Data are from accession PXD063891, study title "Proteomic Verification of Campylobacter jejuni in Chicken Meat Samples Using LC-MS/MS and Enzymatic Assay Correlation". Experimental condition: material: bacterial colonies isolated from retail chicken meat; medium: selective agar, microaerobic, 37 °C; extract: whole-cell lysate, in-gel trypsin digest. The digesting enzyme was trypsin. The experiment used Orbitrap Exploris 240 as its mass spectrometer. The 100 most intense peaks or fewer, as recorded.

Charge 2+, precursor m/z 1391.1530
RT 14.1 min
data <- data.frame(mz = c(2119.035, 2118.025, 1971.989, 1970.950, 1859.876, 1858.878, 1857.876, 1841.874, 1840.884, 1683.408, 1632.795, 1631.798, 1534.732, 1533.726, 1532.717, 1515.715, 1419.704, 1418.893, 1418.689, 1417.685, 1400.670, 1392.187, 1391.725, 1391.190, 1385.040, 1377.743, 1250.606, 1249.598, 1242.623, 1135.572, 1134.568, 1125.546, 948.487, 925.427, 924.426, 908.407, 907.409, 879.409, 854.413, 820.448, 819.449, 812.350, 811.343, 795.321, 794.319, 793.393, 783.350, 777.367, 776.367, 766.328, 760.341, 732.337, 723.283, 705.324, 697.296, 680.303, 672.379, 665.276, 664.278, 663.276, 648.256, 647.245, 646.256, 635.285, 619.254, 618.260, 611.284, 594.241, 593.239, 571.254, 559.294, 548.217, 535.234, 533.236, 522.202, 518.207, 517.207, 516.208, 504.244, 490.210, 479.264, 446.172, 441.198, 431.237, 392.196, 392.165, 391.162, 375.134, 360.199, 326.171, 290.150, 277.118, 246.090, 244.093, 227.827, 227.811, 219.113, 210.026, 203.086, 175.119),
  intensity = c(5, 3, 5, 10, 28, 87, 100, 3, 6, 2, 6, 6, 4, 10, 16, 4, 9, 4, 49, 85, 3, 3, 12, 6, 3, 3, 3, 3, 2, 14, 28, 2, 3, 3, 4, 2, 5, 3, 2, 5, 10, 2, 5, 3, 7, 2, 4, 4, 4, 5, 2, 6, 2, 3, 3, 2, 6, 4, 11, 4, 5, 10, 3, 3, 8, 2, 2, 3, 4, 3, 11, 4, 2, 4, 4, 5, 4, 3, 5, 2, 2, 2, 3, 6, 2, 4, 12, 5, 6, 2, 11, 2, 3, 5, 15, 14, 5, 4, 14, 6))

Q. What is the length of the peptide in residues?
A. It has 24 residues.

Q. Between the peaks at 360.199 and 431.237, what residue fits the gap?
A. Between the peaks lies a gap of 71.038, matching alanine (A), for which the residue mass is 71.037.

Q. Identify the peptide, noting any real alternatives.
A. FAAMNEFIPEVDPADWEFIQAGQR (0.99)

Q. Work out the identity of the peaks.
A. {"175.119": "y(1)", "203.086": "int. AM", "219.113": "b(2)", "244.093": "int. NE", "246.090": "int. MN", "277.118": "int. EF", "290.150": "b(3)", "326.171": "int. PEV", "360.199": "y(3)", "375.134": "int. MNE", "391.162": "int. NEF", "392.165": "int. NEF isotope", "431.237": "y(4)", "441.198": "int. PEVD", "446.172": "int. AMNE", "504.244": "int. NEFI", "518.207": "b(5)-17", "522.202": "int. MNEF", "535.234": "b(5)", "559.294": "y(5)", "647.245": "b(6)-17", "664.278": "b(6)", "665.276": "b(6) isotope", "672.379": "y(6)", "783.350": "a(7)", "794.319": "b(7)-17", "795.321": "b(7)-17 isotope", "811.343": "b(7)", "812.350": "b(7) isotope", "819.449": "y(7)", "820.448": "y(7) isotope", "907.409": "b(8)-17", "908.407": "b(8)-17 isotope", "924.426": "b(8)", "925.427": "b(8) isotope", "948.487": "y(8)", "1134.568": "y(9)", "1135.572": "y(9) isotope", "1249.598": "b(11)", "1250.606": "b(11) isotope", "1400.670": "y(12)-17", "1417.685": "y(12)", "1418.689": "y(12) isotope", "1419.704": "y(12) 2nd isotope", "1532.717": "b(14)", "1533.726": "b(14) isotope", "1534.732": "b(14) 2nd isotope", "1631.798": "y(14)", "1632.795": "y(14) isotope", "1857.876": "y(16)", "1858.878": "y(16) isotope", "1859.876": "y(16) 2nd isotope", "1970.950": "y(17)", "2118.025": "y(18)", "2119.035": "y(18) isotope"}

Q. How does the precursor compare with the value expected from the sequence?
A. Using the theoretical m/z of 1391.1525, one obtains an error of +0.4 ppm.